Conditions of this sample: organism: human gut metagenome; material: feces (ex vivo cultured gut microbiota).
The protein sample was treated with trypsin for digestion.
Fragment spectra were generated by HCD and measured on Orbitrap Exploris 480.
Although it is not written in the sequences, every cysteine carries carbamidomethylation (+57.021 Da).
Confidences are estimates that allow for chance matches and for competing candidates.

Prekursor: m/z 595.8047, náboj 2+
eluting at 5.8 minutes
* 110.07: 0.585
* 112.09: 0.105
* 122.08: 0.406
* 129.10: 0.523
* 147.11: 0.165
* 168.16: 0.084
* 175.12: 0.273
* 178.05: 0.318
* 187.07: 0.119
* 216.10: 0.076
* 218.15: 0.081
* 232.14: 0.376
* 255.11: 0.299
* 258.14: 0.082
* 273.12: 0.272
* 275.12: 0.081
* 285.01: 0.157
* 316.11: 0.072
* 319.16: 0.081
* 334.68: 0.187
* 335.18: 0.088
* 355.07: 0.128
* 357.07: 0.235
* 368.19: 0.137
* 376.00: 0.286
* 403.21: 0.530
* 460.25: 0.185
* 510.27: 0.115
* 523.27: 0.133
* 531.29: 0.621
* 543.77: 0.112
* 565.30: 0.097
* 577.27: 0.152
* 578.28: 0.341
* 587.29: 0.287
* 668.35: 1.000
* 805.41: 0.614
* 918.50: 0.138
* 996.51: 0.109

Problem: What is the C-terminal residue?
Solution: R (arginine).

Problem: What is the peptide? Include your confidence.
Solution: NGTIHHAVEGR, probability 0.99

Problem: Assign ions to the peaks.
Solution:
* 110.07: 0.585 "imm. H"
* 112.09: 0.105 "imm. R-NH3"
* 122.08: 0.406 "?"
* 129.10: 0.523 "?"
* 147.11: 0.165 "?"
* 168.16: 0.084 "?"
* 175.12: 0.273 "y1"
* 178.05: 0.318 "?"
* 187.07: 0.119 "internal-EG"
* 216.10: 0.076 "?"
* 218.15: 0.081 "?"
* 232.14: 0.376 "y2"
* 255.11: 0.299 "b3-H2O"
* 258.14: 0.082 "?"
* 273.12: 0.272 "b3"
* 275.12: 0.081 "internal-HH"
* 285.01: 0.157 "?"
* 316.11: 0.072 "?"
* 319.16: 0.081 "?"
* 334.68: 0.187 "y6++"
* 335.18: 0.088 "?"
* 355.07: 0.128 "?"
* 357.07: 0.235 "?"
* 368.19: 0.137 "b4-H2O"
* 376.00: 0.286 "?"
* 403.21: 0.530 "y7++"
* 460.25: 0.185 "y4"
* 510.27: 0.115 "y9++"
* 523.27: 0.133 "b5"
* 531.29: 0.621 "y5"
* 543.77: 0.112 "?"
* 565.30: 0.097 "?"
* 577.27: 0.152 "?"
* 578.28: 0.341 "?"
* 587.29: 0.287 "precursor-NH3++"
* 668.35: 1.000 "y6"
* 805.41: 0.614 "y7"
* 918.50: 0.138 "y8"
* 996.51: 0.109 "?"

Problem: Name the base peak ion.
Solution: The m/z 668.35 peak is y6, meaning the last 6 residues (HAVEGR), charge 1+.

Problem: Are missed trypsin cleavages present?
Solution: None were missed.

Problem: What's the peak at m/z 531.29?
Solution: mz=531.29; ion=y5; description=the last 5 residues (AVEGR), charge 1+